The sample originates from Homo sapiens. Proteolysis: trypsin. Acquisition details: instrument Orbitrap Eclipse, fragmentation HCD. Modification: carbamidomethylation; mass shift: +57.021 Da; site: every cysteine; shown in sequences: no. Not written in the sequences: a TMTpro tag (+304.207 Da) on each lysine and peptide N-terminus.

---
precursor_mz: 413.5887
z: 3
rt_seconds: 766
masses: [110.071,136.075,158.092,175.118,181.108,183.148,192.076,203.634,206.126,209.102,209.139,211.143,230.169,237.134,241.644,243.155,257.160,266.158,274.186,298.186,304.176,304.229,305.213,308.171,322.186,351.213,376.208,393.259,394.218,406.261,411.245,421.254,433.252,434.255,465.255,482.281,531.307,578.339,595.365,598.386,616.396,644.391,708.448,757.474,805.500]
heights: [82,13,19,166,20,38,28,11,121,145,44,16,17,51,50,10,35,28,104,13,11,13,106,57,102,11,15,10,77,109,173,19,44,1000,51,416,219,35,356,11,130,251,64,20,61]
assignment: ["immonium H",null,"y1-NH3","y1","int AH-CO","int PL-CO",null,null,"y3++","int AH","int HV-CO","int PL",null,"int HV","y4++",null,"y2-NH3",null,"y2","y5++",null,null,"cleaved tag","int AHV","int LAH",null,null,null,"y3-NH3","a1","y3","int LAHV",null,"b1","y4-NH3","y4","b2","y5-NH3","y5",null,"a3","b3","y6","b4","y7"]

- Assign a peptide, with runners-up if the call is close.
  {"EPLLAHVR": "99%"}

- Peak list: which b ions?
  b1, b2, b3 and b4.

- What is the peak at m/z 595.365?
  The m/z 595.365 peak is y5, meaning the last 5 residues (LAHVR), charge 1+.